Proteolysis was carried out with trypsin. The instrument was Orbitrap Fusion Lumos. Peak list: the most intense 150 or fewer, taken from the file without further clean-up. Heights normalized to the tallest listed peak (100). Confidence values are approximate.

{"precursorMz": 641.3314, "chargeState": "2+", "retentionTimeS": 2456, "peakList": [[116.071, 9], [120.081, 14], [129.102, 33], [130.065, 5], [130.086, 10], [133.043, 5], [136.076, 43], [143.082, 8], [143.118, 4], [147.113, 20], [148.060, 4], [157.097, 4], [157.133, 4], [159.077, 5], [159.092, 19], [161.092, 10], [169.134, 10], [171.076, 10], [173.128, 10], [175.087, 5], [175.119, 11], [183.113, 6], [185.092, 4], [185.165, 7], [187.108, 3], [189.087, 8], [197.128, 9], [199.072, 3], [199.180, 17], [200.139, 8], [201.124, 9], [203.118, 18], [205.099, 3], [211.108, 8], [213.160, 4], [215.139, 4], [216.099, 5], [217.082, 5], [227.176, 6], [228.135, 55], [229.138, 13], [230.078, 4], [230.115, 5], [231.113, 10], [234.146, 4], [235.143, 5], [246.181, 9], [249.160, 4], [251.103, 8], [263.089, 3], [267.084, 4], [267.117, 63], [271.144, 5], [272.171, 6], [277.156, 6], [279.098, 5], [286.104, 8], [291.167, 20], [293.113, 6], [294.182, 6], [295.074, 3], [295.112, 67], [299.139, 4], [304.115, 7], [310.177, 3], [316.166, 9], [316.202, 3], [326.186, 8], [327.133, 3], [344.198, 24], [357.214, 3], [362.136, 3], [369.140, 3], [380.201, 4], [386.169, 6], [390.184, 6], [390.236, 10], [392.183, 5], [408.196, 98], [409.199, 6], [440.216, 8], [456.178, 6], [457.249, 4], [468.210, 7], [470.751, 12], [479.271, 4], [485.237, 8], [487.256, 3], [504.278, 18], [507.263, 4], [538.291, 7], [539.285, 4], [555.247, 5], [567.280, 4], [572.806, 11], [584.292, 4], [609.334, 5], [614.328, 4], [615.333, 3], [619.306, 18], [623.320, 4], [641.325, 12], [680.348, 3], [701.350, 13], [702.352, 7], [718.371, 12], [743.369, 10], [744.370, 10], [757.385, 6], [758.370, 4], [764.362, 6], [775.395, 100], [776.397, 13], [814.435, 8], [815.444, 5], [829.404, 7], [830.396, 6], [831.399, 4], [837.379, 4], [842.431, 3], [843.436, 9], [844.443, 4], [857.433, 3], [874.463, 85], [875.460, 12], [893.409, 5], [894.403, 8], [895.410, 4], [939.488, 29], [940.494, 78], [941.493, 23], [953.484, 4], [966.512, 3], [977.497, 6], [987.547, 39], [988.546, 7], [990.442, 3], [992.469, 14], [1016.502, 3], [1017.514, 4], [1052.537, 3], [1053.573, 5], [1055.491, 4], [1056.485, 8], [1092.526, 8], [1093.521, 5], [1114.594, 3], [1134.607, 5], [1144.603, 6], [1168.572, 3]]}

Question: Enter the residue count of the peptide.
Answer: Residues: 12.

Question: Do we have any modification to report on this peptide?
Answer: Yes. To be listed: oxidation on M1.

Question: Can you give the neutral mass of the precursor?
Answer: Take the m/z, subtract 1.00728, multiply what remains by 2, and you get 1280.648 Da.

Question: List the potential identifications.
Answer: M[Oxidation]FLVGVDNVGSK (confidence 99%)

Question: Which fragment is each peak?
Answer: 120.081 -> Imm-F, 129.102 -> y(1)-H2O, 130.086 -> y(1)-NH3, 147.113 -> y(1), 157.097 -> internal VG, 185.165 -> internal LV-CO, 213.160 -> internal LV, 230.078 -> internal DN, 231.113 -> b(2)-CH4SO, 234.146 -> y(2), 267.117 -> a(2), 291.167 -> y(3), 295.112 -> b(2), 344.198 -> b(3)-CH4SO, 380.201 -> a(3), 386.169 -> internal GVDN, 390.184 -> b(3)-H2O, 390.236 -> y(4), 408.196 -> b(3), 409.199 -> b(3) isotope, 479.271 -> a(4), 487.256 -> y(5)-NH3, 504.278 -> y(5), 507.263 -> b(4), 609.334 -> p-CH4SO++, 619.306 -> y(6), 701.350 -> y(7)-NH3, 702.352 -> y(7)-NH3 isotope, 718.371 -> y(7), 757.385 -> y(8)-H2O, 758.370 -> y(8)-NH3, 775.395 -> y(8), 776.397 -> y(8) isotope, 857.433 -> y(9)-NH3, 874.463 -> y(9), 875.460 -> y(9) isotope, 987.547 -> y(10), 988.546 -> y(10) isotope, 1134.607 -> y(11)